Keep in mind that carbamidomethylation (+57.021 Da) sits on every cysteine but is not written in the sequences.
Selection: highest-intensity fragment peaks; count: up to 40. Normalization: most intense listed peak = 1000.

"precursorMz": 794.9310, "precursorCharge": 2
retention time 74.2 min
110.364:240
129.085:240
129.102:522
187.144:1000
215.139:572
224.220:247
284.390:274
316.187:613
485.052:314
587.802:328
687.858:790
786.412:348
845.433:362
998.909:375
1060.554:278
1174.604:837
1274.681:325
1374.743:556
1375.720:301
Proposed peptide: TITVNSKEVEEALR
Probability correct: 90%
Lower-ranked matches: -
Modifications: none | Molecular formula: C67H117N19O25 | Calculated mass: 1587.8468 Da | Share of listed intensity explained: 67%
Fragment matches: 845.433 is y7; 1060.554 is y9; 1174.604 is y10; 587.802 is y10++; 1374.743 is y12; 687.858 is y12++; 215.139 is b2; 316.187 is b3; 187.144 is a2; 786.412 is precursor-NH3++

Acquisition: Source species: Bacillus atrophaeus ATCC 9372. Recorded for this sample: strain: ATCC 9372; material: spores; extract: SDS-PAGE single band, trypsin digest. Proteins were subjected to digestion with trypsin. The instrument in this experiment was Q Exactive HF.